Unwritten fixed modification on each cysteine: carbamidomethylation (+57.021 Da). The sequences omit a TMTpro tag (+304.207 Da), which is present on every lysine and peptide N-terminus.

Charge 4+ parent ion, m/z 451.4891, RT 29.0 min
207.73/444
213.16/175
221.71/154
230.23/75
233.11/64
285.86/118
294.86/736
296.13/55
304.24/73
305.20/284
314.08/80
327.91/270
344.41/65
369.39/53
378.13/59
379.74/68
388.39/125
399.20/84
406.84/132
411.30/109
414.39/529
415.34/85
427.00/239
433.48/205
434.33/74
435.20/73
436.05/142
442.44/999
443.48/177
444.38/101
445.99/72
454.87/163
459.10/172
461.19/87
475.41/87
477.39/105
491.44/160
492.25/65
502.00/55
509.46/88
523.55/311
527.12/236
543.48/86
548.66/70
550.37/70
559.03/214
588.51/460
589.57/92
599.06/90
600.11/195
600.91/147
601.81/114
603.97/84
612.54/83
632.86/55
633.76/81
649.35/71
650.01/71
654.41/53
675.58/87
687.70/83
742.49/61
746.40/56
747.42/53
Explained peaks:
588.51	y2 +HK
294.86	y2++
502.00	y6++
632.86	y8++ +DM(+15.99)
442.44	b1 +H
221.71	b1++
654.41	b3 +PD
327.91	b3++
459.10	b5++ +M(+15.99)D
523.55	b6++ +E
559.03	b7++ +A
414.39	a1
443.48	b1 iso1
589.57	y2 iso1
Ranking:
#1 HPDM(+15.99)DEAVHK | very high
PTMs: oxidation on M4; Formula: C65[13C]14H125N17[15N]4O24S; Theoretical neutral mass: 1801.9278 Da; Mass error: -0.3 ppm; Share of listed intensity explained: 44%; Backbone bonds with an ion: 8 of 9; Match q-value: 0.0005; Protein match: SH3 and multiple ankyrin repeat domains protein 1 (Shank1, D3YZU1); Residues: 759-768; Taxon: Mus musculus; Neutral mass: 1801.927 Da; Order taken from the database: H9-K10

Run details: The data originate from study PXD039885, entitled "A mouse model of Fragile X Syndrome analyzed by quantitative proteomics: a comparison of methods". Sample species: Mus musculus. Cryopulverized cerebellum lysed by sonication, DTT/CAA, SP3 cleanup and on-bead Trypsin/LysC digestion; TMTpro labeling and high pH reverse phase fractionation; EASY-nLC 1200, 50 cm EASY-Spray column, Orbitrap Eclipse with MS2, SPS-MS3 or RTS-MS3 acquisition. Conditions of this sample: material: cerebellum; tmt mix: wild type and Fmr1 knockout. Proteins were cut into peptides with trypsin. Fragment spectra were generated by HCD and measured on Orbitrap Eclipse. MS2 resolution: low (0.5 m/z tolerance).